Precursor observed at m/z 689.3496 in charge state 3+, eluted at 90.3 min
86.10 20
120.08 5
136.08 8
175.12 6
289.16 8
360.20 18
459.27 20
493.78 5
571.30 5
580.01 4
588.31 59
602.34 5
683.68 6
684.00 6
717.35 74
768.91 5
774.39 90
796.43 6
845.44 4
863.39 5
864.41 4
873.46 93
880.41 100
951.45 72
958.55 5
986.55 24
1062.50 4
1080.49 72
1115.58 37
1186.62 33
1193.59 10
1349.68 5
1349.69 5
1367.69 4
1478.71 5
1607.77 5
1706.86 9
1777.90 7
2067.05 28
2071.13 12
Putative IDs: {"FRQGLGDVIEAYEEVANR": "very high, 99%"}
Theoretical neutral mass: 2065.0229 Da
Mass error: +2.0 ppm
Matched intensity: 91%
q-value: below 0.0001
Observed mass: 2065.027 Da
What each peak is: 175.12 is y1 | 289.16 is y2 | 360.20 is y3 | 459.27 is y4 | 588.31 is y5 | 717.35 is y6 | 880.41 is y7 | 951.45 is y8 | 1080.49 is y9 | 1193.59 is y10 | 602.34 is b5 | 774.39 is b7 | 873.46 is b8 | 986.55 is b9 | 493.78 is b9^2+ | 1115.58 is b10 | 1186.62 is b11 | 1349.68 is b12 | 1478.71 is b13 | 1607.77 is b14 | 1706.86 is b15 | 1777.90 is b16 | 863.39 is y7-NH3 | 1062.50 is y9-H2O | 958.55 is a9 | 683.68 is prec-NH3^3+ | 86.10 is imm(L/I) | 120.08 is imm(F) | 136.08 is imm(Y)

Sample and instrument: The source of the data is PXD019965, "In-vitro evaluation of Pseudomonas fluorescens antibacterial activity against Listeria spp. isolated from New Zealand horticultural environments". Sampled organism(s): Pseudomonas fluorescens. Sample conditions: material: cells; medium: BHI broth; time: 24 h growth; extract: whole-cell lysate, tryptic digest. Proteins were cut into peptides with trypsin. Analysis was carried out on TripleTOF 6600.